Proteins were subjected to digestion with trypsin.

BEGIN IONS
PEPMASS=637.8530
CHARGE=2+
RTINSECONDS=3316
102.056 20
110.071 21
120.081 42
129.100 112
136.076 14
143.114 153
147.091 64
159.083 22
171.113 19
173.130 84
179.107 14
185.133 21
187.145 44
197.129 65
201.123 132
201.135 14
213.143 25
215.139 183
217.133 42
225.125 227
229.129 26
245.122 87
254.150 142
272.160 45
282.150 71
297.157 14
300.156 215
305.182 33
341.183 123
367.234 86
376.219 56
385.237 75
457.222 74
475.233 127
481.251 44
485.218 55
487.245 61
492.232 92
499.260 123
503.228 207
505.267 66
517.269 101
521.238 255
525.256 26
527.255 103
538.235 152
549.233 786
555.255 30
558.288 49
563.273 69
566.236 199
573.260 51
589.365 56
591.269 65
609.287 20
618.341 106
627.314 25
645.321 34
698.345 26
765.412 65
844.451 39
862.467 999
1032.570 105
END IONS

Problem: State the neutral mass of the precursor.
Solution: The calculation (m/z − 1.00728) × 2 returns 1273.691 Da.

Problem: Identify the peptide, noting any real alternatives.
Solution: ELGIPFIEASAK, 99%

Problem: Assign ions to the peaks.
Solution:
y8: 862.467
b2-H2O: 225.125
b3: 300.156
a2: 215.139
y2-NH3: 201.123
y6: 618.341
y10: 1032.570
y5: 505.267
y7: 765.412
y5-H2O: 487.245
y4: 376.219
internal PFIEA: 558.288
a3: 272.160
imm F: 120.081
y8-H2O: 844.451
internal PFIEAS: 645.321
y3: 305.182
a1: 102.056